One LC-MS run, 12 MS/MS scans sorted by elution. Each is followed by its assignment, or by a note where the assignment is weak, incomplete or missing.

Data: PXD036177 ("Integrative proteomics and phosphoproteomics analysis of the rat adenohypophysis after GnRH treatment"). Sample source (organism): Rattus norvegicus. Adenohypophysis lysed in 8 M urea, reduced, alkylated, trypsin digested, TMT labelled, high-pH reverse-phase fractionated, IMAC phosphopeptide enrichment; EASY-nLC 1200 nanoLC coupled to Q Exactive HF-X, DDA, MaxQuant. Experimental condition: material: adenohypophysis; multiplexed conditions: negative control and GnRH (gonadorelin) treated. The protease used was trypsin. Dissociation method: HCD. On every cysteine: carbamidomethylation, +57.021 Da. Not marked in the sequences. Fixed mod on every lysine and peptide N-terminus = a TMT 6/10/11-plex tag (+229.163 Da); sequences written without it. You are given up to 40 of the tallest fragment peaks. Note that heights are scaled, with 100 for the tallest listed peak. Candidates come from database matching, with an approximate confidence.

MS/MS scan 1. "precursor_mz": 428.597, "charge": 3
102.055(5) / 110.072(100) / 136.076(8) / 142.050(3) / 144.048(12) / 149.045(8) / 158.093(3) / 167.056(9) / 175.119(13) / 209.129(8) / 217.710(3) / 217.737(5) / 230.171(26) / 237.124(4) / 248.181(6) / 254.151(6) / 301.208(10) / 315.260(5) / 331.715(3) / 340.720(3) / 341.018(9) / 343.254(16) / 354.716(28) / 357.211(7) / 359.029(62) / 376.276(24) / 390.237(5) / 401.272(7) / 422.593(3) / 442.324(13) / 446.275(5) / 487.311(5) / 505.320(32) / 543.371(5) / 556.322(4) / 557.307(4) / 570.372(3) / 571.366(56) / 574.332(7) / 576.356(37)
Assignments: 376.28 y1 +K, 505.32 y2 +E, 576.36 y3 +A, 357.21 y4^2 +H, 343.25 b1 +I, 442.32 b2 +V, 571.37 b3 +E, 354.72 b4^2 +H, 390.24 b5^2 +A, 487.31 y2-18, 315.26 a1, 543.37 a3, 422.59 precursor-18^3, 102.06 imm E, 110.07 imm H, 230.17 cleaved tag
Sequence: IVEHAEK [confident]
Molecular formula: C52[13C]8H100N12[15N]2O16
Theoretical neutral mass: 1282.7651 Da
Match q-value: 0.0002
Species: Rattus norvegicus
Measured neutral mass: 1282.769 Da

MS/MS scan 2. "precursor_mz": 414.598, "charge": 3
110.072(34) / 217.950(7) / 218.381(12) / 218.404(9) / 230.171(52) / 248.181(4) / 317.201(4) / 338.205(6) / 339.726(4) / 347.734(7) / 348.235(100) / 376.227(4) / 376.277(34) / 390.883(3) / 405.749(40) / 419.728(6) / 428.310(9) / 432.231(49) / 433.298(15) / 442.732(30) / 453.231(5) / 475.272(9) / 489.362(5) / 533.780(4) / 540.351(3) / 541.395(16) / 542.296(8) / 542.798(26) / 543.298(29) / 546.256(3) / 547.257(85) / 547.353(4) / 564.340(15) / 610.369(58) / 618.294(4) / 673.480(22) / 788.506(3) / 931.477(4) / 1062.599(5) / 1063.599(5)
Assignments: 376.28 y1 +K, 433.30 y2 +G, 564.34 y3 +M, 428.31 b2 +VV, 541.40 b3 +L, 339.73 b4^2 +H, 110.07 imm H, 230.17 cleaved tag
Sequence: VVLHMGK [confident]
Molecular formula: C51[13C]8H102N12[15N]2O12S
Theoretical neutral mass: 1240.7731 Da
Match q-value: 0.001
Species: Rattus norvegicus
Measured neutral mass: 1240.772 Da

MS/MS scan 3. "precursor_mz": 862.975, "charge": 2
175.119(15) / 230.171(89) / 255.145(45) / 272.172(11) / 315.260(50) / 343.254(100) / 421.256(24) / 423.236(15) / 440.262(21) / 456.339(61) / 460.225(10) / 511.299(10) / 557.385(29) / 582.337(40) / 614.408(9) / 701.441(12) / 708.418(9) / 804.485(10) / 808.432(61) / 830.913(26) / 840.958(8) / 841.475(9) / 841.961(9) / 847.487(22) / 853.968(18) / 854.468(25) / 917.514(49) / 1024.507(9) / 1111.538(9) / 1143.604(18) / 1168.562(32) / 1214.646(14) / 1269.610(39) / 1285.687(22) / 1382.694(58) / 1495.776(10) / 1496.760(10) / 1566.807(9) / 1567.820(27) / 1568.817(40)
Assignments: 175.12 y1 +R, 272.17 y2 +P, 440.26 y4 +PA, 511.30 y5 +A, 582.34 y6 +A, 808.43 y8 +PE, 1024.51 y10 +SE, 1111.54 y11 +S, 1168.56 y12 +G, 1269.61 y13 +T, 1382.69 y14 +L, 343.25 b1 +I, 456.34 b2 +L, 557.39 b3 +T, 614.41 b4 +G, 701.44 b5 +S, 917.51 b7 +SE, 1143.60 b9 +PE, 1214.65 b10 +A, 1285.69 b11 +A, 255.15 y2-17, 423.24 y4-17, 315.26 a1, 853.97 precursor-18^2, 854.47 precursor-17^2, 230.17 cleaved tag
Sequence: ILTGSSEPEAAPAPR [confident]
Molecular formula: C72[13C]4H126N19[15N]O25
Theoretical neutral mass: 1723.9308 Da
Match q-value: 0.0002
Species: Rattus norvegicus
Measured neutral mass: 1723.935 Da

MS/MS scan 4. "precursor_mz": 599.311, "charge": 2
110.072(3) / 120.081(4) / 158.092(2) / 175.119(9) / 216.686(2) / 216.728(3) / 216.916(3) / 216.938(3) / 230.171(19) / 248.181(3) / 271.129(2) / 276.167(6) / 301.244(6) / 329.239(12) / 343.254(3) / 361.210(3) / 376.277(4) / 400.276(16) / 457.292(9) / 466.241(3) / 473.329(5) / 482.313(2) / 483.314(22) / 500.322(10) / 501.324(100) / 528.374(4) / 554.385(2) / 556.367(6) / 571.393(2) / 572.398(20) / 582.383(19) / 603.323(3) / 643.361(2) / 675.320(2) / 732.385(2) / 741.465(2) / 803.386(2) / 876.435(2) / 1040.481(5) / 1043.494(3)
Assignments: 175.12 y1 +R, 466.24 y4 +GSF, 361.21 b1 +M, 732.39 b4 +LEE, 876.44 b6 +GS, 158.09 y1-17, 120.08 imm F, 230.17 cleaved tag
Sequence: MLEEGSFR [fairly confident]
Molecular formula: C49[13C]4H85N12[15N]O16S
Theoretical neutral mass: 1196.6062 Da
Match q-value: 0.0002
Measured neutral mass: 1196.607 Da

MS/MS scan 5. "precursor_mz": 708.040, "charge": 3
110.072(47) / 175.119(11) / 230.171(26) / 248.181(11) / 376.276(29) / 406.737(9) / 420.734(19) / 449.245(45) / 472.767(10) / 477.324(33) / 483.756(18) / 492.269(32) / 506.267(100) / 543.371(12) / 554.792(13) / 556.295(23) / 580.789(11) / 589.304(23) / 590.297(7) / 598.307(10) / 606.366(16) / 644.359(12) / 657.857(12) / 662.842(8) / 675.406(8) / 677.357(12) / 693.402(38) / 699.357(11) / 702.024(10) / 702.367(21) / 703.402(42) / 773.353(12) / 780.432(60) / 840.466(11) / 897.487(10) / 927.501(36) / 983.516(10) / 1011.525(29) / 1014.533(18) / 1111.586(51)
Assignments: 376.28 y1 +K, 477.32 y2 +T, 606.37 y3 +E, 693.40 y4 +S, 780.43 y5 +S, 927.50 y6 +F, 1014.53 y7 +S, 1111.59 y8 +P, 556.30 y8^2, 543.37 b3 +ISL, 703.40 b4 +C, 840.47 b5 +H, 420.73 b5^2, 897.49 b6 +G, 449.25 b6^2, 1011.53 b7 +N, 506.27 b7^2, 554.79 b8^2 +P, 598.31 b9^2 +S, 589.30 b9-18^2, 662.84 b10-18^2, 675.41 a4, 702.37 precursor-17^3, 110.07 imm H, 230.17 cleaved tag
Sequence: ISLCHGNPSFSSETK [confident]
Molecular formula: C86[13C]8H150N22[15N]2O29S
Theoretical neutral mass: 2121.0930 Da
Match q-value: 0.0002
Species: Rattus norvegicus
Measured neutral mass: 2121.098 Da

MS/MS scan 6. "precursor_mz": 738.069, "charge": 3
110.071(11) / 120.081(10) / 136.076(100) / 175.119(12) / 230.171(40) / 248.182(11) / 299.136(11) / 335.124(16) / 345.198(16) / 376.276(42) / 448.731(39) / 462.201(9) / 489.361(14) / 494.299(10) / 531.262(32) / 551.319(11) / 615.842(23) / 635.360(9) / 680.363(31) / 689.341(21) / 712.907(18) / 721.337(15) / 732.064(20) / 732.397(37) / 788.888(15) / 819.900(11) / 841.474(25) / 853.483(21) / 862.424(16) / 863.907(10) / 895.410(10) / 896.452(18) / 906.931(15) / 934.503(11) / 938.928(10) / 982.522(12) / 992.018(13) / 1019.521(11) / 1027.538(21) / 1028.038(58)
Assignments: 376.28 y1 +K, 489.36 y2 +I, 853.48 y5 +GCF, 982.52 y6 +E, 841.47 y10^2, 934.50 y12^2 +AD, 345.20 b1 +D, 531.26 b3 +AD, 494.30 b5^2 +KV, 551.32 b6^2 +N, 615.84 b7^2 +E, 680.36 b8^2 +E, 788.89 b10^2 +GC, 862.42 b11^2 +F, 732.06 precursor-18^3, 732.40 precursor-17^3, 120.08 imm F, 230.17 cleaved tag
Sequence: DADKVNEEGCFIK [confident]
Molecular formula: C88[13C]12H161N20[15N]3O30S
Theoretical neutral mass: 2211.1814 Da
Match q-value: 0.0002
Species: Rattus norvegicus
Measured neutral mass: 2211.185 Da

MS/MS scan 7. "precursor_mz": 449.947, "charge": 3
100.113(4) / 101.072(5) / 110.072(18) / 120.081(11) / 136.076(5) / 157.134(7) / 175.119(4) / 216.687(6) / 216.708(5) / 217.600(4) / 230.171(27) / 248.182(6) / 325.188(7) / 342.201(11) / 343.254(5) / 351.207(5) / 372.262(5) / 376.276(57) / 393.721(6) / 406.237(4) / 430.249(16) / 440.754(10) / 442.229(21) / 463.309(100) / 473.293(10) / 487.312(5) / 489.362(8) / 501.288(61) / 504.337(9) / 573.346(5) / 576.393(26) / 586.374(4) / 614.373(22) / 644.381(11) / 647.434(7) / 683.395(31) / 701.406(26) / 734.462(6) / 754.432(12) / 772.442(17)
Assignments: 376.28 y1 +K, 463.31 y2 +S, 576.39 y3 +L, 647.43 y4 +A, 734.46 y5 +S, 430.25 b2 +AE, 501.29 b3 +A, 614.37 b4 +I, 701.41 b5 +S, 772.44 b6 +A, 683.40 b5-18, 754.43 b6-18, 473.29 a3, 586.37 a4, 230.17 cleaved tag
Sequence: AEAISALSK [confident]
Molecular formula: C54[13C]8H108N12[15N]2O18
Theoretical neutral mass: 1346.8175 Da
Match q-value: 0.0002
Species: Rattus norvegicus
Measured neutral mass: 1346.819 Da

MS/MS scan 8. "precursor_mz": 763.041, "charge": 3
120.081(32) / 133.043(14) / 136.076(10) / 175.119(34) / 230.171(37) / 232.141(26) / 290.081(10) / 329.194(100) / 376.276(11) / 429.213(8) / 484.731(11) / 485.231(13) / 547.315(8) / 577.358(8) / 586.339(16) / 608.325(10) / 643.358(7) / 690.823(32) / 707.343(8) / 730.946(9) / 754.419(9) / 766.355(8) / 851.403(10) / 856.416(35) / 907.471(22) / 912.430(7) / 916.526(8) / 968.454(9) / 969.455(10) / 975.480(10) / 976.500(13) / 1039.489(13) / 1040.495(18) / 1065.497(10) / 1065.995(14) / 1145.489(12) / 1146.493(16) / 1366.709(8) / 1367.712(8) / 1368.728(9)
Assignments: 175.12 y1 +R, 429.21 y6^2, 690.82 y10^2, 912.43 y14^2, 577.36 b3 +YAL, 907.47 b6 +SQD, 851.40 b12^2, 975.48 b14^2 +FT, 120.08 imm F, 133.04 imm C(cam), 136.08 imm Y, 230.17 cleaved tag
Sequence: YALSQDVCTYRDFTYR [fairly confident]
Molecular formula: C99[13C]4H152N25[15N]O31S
Theoretical neutral mass: 2286.0942 Da
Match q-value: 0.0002
Species: Rattus norvegicus
Measured neutral mass: 2286.101 Da
Probably mixed in: GM[Oxidation]LCGFGAVCEPSVEDPGR (3+), giving 232.14 y2, 329.19 y3, 547.32 b3, 707.34 b4, 856.42 y8, 968.45 b7, 1039.49 b8, 1145.49 y10

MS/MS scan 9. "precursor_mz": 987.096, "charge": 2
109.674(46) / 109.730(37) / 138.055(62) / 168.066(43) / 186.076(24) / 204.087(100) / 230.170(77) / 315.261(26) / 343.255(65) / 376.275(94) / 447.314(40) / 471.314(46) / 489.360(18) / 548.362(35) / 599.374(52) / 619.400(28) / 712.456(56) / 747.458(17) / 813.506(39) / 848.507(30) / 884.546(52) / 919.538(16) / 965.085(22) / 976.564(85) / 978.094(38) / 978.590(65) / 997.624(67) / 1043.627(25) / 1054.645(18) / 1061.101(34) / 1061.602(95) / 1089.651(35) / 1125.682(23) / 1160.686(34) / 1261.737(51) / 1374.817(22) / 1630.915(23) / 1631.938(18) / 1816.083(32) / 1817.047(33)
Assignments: 376.28 y1 +K, 447.31 y2 +A, 548.36 y3 +T, 619.40 y4 +A, 747.46 y5 +Q, 848.51 y6 +T, 919.54 y7 +A, 976.56 y8 +G, 1089.65 y9 +L, 1160.69 y10 +A, 1261.74 y11 +T, 1374.82 y12 +L, 343.26 b1 +I, 471.31 b2 +Q, 599.37 b3 +Q, 712.46 b4 +L, 813.51 b5 +T, 884.55 b6 +A, 997.62 b7 +L, 1054.65 b8 +G, 1125.68 b9 +A, 315.26 a1, 978.09 precursor-18^2, 978.59 precursor-17^2, 230.17 cleaved tag
Sequence: IQQLTALGATQATAK [confident]
Molecular formula: C81[13C]8H155N21[15N]2O26
Theoretical neutral mass: 1972.1723 Da
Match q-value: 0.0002
Species: Rattus norvegicus
Measured neutral mass: 1972.177 Da

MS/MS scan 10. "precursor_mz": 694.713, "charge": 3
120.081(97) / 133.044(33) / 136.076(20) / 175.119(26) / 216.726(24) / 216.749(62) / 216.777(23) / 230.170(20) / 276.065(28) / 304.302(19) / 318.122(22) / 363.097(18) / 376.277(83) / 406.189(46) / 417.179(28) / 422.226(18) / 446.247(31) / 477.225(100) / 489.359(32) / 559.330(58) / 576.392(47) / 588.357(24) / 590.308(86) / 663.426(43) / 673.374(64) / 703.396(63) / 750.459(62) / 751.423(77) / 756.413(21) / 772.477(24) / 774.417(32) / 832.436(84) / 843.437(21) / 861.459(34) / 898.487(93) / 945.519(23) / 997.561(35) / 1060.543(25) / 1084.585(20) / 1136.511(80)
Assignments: 376.28 y1 +K, 489.36 y2 +I, 576.39 y3 +S, 663.43 y4 +S, 750.46 y5 +S, 588.36 b4, 751.42 b5 +Y, 898.49 b6 +F, 997.56 b7 +V, 1084.59 b8 +S, 120.08 imm F, 136.08 imm Y, 230.17 cleaved tag
Sequence: AISSYFVSTM[Oxidation]SSSIK [confident]
Molecular formula: C87[13C]8H154N18[15N]2O29S
Theoretical neutral mass: 2081.1120 Da
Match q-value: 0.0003
Species: Rattus norvegicus
Measured neutral mass: 2081.117 Da
Probably mixed in: DTINTSCDIELLAACR (3+), giving 175.12 y1, 406.19 y3, 446.25 b2, 477.23 y4, 559.33 b3, 590.31 y5, 673.37 b4, 703.40 y6, 774.42 b5, 832.44 y7, 861.46 b6, 945.52 y8, 1060.54 y9, 1136.51 b8

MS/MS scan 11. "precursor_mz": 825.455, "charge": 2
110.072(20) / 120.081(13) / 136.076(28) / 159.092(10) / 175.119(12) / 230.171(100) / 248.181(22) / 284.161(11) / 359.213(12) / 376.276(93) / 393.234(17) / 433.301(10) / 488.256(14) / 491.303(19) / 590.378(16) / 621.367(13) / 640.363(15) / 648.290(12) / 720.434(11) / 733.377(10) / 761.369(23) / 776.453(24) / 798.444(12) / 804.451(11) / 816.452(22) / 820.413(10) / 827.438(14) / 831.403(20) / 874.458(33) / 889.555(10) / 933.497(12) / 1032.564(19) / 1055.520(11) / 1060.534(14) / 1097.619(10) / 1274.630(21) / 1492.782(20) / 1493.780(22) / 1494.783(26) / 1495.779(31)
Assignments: 376.28 y1 +K, 491.30 y2 +D, 590.38 y3 +V, 776.45 y4 +W, 359.21 b1 +E, 488.26 b2 +E, 648.29 b3 +C, 761.37 b4 +L, 874.46 b5 +L, 1060.53 b6 +W, 1274.63 b8 +VD, 733.38 a4, 816.45 precursor-18^2, 159.09 imm W, 230.17 cleaved tag
Sequence: EECLLWVDK [confident]
Molecular formula: C69[13C]8H122N14[15N]2O21S
Theoretical neutral mass: 1648.8900 Da
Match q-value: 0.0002
Species: Rattus norvegicus
Measured neutral mass: 1648.895 Da

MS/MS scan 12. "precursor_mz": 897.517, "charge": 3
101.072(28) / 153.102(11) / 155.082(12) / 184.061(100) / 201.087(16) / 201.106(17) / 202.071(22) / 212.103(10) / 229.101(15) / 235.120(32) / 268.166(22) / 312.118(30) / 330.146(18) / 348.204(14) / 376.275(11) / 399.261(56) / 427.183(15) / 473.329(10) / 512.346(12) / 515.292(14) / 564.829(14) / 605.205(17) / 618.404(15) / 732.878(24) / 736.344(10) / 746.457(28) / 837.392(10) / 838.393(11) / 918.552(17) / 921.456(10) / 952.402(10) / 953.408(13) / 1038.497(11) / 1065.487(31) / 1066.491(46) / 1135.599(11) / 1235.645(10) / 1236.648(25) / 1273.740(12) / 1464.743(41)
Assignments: 376.28 y1 +K, 618.40 y3 +IE, 918.55 y6 +SNV, 1273.74 y10, 101.07 imm Q
Sequence: SLLSSASATVATVGQGISNVIEK [tentative]
Measured neutral mass: 2689.529 Da